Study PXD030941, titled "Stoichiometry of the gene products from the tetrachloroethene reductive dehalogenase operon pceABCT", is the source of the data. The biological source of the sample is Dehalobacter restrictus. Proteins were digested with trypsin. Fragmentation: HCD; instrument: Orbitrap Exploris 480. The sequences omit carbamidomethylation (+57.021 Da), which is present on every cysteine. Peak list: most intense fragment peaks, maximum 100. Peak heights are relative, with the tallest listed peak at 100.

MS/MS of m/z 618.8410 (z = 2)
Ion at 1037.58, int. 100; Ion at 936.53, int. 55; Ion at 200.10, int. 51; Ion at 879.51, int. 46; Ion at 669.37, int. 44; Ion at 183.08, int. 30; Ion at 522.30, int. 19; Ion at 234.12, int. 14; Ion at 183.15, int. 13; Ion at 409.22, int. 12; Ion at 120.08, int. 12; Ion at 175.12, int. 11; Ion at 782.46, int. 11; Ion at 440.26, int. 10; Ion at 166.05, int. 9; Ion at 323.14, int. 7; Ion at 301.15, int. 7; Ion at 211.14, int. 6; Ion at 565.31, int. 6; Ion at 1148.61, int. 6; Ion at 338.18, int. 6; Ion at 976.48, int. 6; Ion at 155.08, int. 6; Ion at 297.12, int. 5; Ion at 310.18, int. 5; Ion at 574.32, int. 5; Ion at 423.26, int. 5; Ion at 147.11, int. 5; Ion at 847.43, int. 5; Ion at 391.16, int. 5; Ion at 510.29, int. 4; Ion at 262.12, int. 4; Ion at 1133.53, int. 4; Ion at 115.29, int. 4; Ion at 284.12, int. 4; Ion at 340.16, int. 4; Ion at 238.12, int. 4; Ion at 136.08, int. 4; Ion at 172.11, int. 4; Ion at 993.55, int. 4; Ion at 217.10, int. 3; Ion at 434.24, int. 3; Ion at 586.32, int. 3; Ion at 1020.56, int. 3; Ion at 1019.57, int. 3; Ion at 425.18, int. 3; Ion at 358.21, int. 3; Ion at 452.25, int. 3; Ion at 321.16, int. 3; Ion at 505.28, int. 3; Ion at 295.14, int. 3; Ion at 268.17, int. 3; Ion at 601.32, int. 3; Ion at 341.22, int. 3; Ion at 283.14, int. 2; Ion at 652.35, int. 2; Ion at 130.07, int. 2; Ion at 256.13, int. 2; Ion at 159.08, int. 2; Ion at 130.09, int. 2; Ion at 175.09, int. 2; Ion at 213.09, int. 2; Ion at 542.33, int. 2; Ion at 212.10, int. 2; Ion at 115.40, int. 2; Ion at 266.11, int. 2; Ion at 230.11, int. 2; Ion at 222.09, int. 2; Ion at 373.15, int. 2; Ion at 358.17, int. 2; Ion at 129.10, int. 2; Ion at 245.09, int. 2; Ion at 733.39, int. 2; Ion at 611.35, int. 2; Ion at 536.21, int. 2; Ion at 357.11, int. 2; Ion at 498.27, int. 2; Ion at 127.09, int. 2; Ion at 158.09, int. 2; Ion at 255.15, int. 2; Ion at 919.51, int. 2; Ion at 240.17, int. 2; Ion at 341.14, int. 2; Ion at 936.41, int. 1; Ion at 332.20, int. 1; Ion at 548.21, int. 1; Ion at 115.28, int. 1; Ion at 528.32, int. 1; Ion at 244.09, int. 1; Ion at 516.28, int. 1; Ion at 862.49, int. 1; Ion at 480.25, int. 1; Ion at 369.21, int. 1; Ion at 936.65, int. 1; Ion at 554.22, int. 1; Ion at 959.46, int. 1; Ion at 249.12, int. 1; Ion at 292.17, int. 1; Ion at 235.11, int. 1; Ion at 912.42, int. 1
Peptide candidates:
#1 AQTGPIFLAYR (0.99)
Modified residues: none
Theoretical neutral mass: 1235.6663 Da
Precursor error: +1.0 ppm
Share of listed intensity explained: 77%
Source protein: DUF1015 family protein (GQ588_01345, A0A857DFU2)
Taxon: Dehalobacter restrictus
Neutral mass: 1235.667 Da
Residues the ladder does not order: A1-Q2
Interpreted peaks: 175.12 is y1; 338.18 is y2; 409.22 is y3; 522.30 is y4; 669.37 is y5; 782.46 is y6; 879.51 is y7; 440.26 is y7²⁺; 936.53 is y8; 1037.58 is y9; 200.10 is b2; 301.15 is b3; 358.17 is b4; 158.09 is y1-NH3; 321.16 is y2-NH3; 505.28 is y4-NH3; 652.35 is y5-NH3; 862.49 is y7-NH3; 919.51 is y8-NH3; 1019.57 is y9-H2O; 1020.56 is y9-NH3; 510.29 is y9-H2O²⁺; 1148.61 is y10-NH3; 574.32 is y10-H2O²⁺; 183.08 is b2-NH3; 283.14 is b3-H2O; 284.12 is b3-NH3; 340.16 is b4-H2O; 341.14 is b4-NH3; 172.11 is a2; 127.09 is int(GP-CO); 155.08 is int(GP); 159.08 is int(TG); 183.15 is int(PI-CO); 211.14 is int(PI); 212.10 is int(QT-H2O); 230.11 is int(QT); 235.11 is int(AY); 238.12 is int(TGP-H2O); 256.13 is int(TGP); 268.17 is int(GPI); 332.20 is int(FLA); 358.21 is int(PIF); 369.21 is int(TGPI); 542.33 is int(PIFLA); 120.08 is Imm-F; 136.08 is Imm-Y